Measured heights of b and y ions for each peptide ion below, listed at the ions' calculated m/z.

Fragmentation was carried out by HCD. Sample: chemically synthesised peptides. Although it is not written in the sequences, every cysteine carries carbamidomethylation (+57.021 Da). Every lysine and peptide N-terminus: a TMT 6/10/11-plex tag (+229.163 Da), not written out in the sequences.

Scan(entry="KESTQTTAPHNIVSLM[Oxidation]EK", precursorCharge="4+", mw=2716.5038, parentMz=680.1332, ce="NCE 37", peaks={551.970: (999, "b11 3+"), 653.374: (823, "b8 2+"), 513.956: (441, "b10 3+"), 617.856: (250, "b7 2+"), 589.665: (235, "b12 3+"), 505.318: (162, "y2"), 852.470: (162, "y5"), 376.276: (132, "y1"), 652.354: (103, "y3"), 567.332: (73, "b6 2+"), 770.430: (73, "b10 2+"), 951.538: (73, "y6"), 516.808: (59, "b5 2+"), 622.688: (59, "b13 3+"), 701.901: (59, "b9 2+"), 765.438: (44, "y4"), 827.452: (44, "b11 2+"), 358.739: (29, "b2 2+"), 402.255: (15, "b3 2+"), 452.779: (15, "b4 2+"), 658.366: (15, "y9 2+")})

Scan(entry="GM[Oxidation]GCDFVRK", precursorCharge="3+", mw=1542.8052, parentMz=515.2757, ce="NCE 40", peaks={389.760: (999, "y4 2+"), 555.800: (460, "y7 2+"), 376.276: (420, "y1"), 766.306: (100, "b5"), 287.192: (90, "b1"), 447.274: (70, "y5 2+"), 527.289: (50, "y6 2+"), 316.226: (40, "y3 2+"), 266.692: (30, "y2 2+"), 434.227: (30, "b2"), 491.249: (30, "b3"), 778.514: (20, "y4"), 913.375: (20, "b6"), 532.377: (10, "y2"), 651.279: (10, "b4"), 1110.593: (10, "y7")})

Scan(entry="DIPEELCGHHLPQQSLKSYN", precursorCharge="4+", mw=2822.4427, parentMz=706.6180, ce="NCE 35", peaks={709.340: (999, "b10 2+"), 458.281: (839, "b2"), 765.882: (669, "b11 2+"), 695.353: (480, "b16 3+"), 813.419: (480, "b5"), 345.197: (460, "b1"), 640.811: (420, "b9 2+"), 684.377: (360, "b4"), 740.414: (300, "y4"), 814.409: (220, "b12 2+"), 133.061: (180, "y1"), 940.530: (180, "y6"), 585.961: (150, "b13 3+"), 878.438: (130, "b13 2+"), 1143.555: (130, "b8"), 926.503: (120, "b6"), 853.498: (110, "y5"), 1280.614: (100, "b9"), 296.124: (60, "y2"), 628.647: (60, "b14 3+"), 1068.589: (60, "y7"), 1086.534: (60, "b7"), 510.924: (30, "b11 3+"), 555.334: (30, "b3"), 647.354: (30, "y9 2+"), 543.275: (20, "b12 3+"), 1293.700: (20, "y9")})

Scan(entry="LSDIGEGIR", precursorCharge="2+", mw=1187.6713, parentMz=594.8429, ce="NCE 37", peaks={644.373: (999, "y6"), 545.313: (969, "b3"), 175.119: (779, "y1"), 343.254: (779, "b1"), 844.461: (669, "b6"), 846.432: (599, "y8"), 901.483: (519, "b7"), 345.224: (480, "y3"), 715.419: (260, "b5"), 658.397: (210, "b4"), 531.289: (100, "y5"), 430.286: (80, "b2"), 759.400: (70, "y7"), 288.203: (30, "y2"), 474.267: (20, "y4")})

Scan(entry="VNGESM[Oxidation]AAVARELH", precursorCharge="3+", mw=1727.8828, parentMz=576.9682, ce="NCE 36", peaks={156.077: (999, "y1"), 629.346: (569, "b4"), 724.410: (529, "y6"), 716.378: (420, "b5"), 795.447: (420, "y7"), 625.342: (390, "y5"), 866.484: (350, "y8"), 500.303: (200, "b3"), 730.872: (200, "b12 2+"), 269.161: (140, "y2"), 329.239: (140, "b1"), 443.282: (140, "b2"), 787.414: (120, "b13 2+"), 398.227: (100, "y7 2+"), 863.413: (100, "b6"), 362.709: (70, "y6 2+"), 433.746: (70, "y8 2+"), 554.305: (70, "y4"), 666.351: (40, "b11 2+"), 934.450: (40, "b7"), 1005.487: (30, "b8"), 313.174: (20, "y5 2+"), 507.263: (20, "y9 2+"), 550.779: (20, "y10 2+"), 1013.520: (10, "y9")})

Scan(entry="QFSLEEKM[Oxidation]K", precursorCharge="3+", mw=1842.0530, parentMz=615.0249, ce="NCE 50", peaks={358.229: (999, "b1"), 592.329: (589, "b3"), 505.297: (410, "b2"), 834.456: (390, "b5"), 376.276: (320, "y1"), 705.413: (230, "b4"), 963.498: (200, "b6"), 120.081: (130, "F immonium"), 660.882: (10, "b7 2+"), 1467.792: (10, "b8")})

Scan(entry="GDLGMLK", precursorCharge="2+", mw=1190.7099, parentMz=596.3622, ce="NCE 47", peaks={402.219: (999, "b2"), 572.324: (460, "b4"), 376.276: (350, "y1"), 703.365: (190, "b5"), 489.360: (150, "y2"), 287.192: (140, "b1"), 515.303: (140, "b3"), 677.422: (70, "y4"), 790.506: (50, "y5"), 620.400: (40, "y3"), 816.449: (30, "b6")})

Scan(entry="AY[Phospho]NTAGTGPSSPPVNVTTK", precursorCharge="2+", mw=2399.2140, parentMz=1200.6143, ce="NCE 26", peaks={1084.656: (999, "y8"), 578.371: (310, "y3"), 830.365: (240, "b5"), 1412.795: (230, "y12"), 791.482: (220, "y5"), 1355.773: (220, "y11"), 1171.688: (200, "y9"), 376.276: (190, "y1"), 1316.572: (180, "b11"), 988.434: (170, "b7"), 1570.864: (170, "y14"), 1045.455: (150, "b8"), 477.323: (140, "y2"), 887.386: (120, "b6"), 658.280: (110, "b3"), 677.440: (110, "y4"), 759.328: (100, "b4"), 987.604: (80, "y7"), 1609.746: (80, "b14"), 1229.540: (70, "b10"), 1822.857: (60, "b16"), 544.237: (50, "b2"), 1641.901: (50, "y15"), 1742.949: (50, "y16"), 301.207: (40, "b1"), 1513.842: (40, "y13")})

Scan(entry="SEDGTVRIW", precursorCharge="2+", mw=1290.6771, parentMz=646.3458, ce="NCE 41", peaks={731.420: (999, "y6"), 719.341: (839, "b5"), 561.272: (789, "b3"), 487.759: (509, "b7 2+"), 618.293: (340, "b4"), 818.409: (250, "b6"), 446.245: (200, "b2"), 205.097: (190, "y1"), 317.202: (150, "b1"), 846.447: (140, "y7"), 474.282: (110, "y3"), 318.181: (100, "y2"), 573.351: (80, "y4"), 975.489: (60, "y8"), 544.301: (40, "b8 2+"), 674.398: (20, "y5")})

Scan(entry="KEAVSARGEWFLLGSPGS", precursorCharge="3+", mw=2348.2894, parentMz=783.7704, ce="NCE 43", peaks={260.124: (999, "y3"), 860.483: (460, "b11 2+"), 693.909: (340, "b9 2+"), 786.949: (270, "b10 2+"), 917.025: (190, "b12 2+"), 587.428: (100, "b1"), 973.567: (100, "b13 2+"), 716.471: (90, "b2"), 347.156: (80, "y4"), 358.739: (80, "b2 2+"), 394.258: (70, "b3 2+"), 1002.078: (70, "b14 2+"), 600.877: (60, "b7 2+"), 886.576: (60, "b4"), 487.308: (50, "b5 2+"), 163.071: (40, "y2"), 443.792: (40, "b4 2+"), 522.826: (40, "b6 2+"), 629.388: (40, "b8 2+"), 1044.645: (40, "b6"), 106.050: (30, "y1"), 294.218: (30, "b1 2+")})

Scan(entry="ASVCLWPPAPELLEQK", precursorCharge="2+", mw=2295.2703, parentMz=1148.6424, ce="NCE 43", peaks={647.338: (999, "b4"), 388.239: (390, "b2"), 487.308: (390, "b3"), 760.422: (360, "b5"), 504.334: (230, "y2"), 376.276: (190, "y1"), 301.207: (180, "b1"), 633.377: (140, "y3"), 1085.640: (140, "y7"), 746.461: (100, "y4"), 859.545: (70, "y5"), 946.502: (70, "b6"), 1350.783: (70, "y10"), 1253.730: (50, "y9"), 675.895: (30, "y10 2+"), 1156.677: (30, "y8")})

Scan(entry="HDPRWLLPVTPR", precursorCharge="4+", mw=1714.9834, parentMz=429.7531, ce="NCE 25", peaks={482.256: (999, "b2"), 569.341: (779, "y5"), 574.332: (649, "b7 2+"), 517.790: (579, "b6 2+"), 285.174: (500, "y5 2+"), 373.219: (370, "y3"), 472.288: (220, "y4"), 272.172: (140, "y2"), 175.119: (70, "y1"), 345.529: (70, "b6 3+"), 461.248: (70, "b5 2+"), 672.393: (60, "b9 2+"), 383.224: (50, "b7 3+"), 241.632: (30, "b2 2+"), 307.835: (30, "b5 3+"), 367.229: (20, "b1"), 368.209: (20, "b4 2+"), 184.118: (10, "b1 2+"), 617.875: (10, "y10 2+"), 622.859: (10, "b8 2+")})

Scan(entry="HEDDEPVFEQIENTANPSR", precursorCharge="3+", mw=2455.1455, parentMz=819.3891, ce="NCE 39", peaks={476.714: (999, "b6 2+"), 855.368: (629, "b5"), 726.326: (470, "b4"), 888.417: (440, "y8"), 363.666: (390, "b4 2+"), 359.204: (370, "y3"), 1051.489: (320, "b7"), 759.374: (250, "y7"), 1001.501: (210, "y9"), 473.247: (200, "y4"), 611.299: (200, "b3"), 526.248: (190, "b7 2+"), 544.284: (170, "y5"), 367.229: (160, "b1"), 428.188: (150, "b5 2+"), 175.119: (140, "y1"), 645.331: (140, "y6"), 952.421: (100, "b6"), 496.272: (90, "b2"), 1129.560: (80, "y10"), 1198.558: (80, "b8"), 1258.602: (70, "y11"), 1327.600: (70, "b9"), 306.153: (60, "b3 2+"), 1405.671: (50, "y12"), 664.304: (40, "b9 2+"), 1455.659: (40, "b10"), 599.783: (30, "b8 2+"), 728.333: (30, "b10 2+"), 262.151: (20, "y2"), 444.712: (20, "y8 2+")})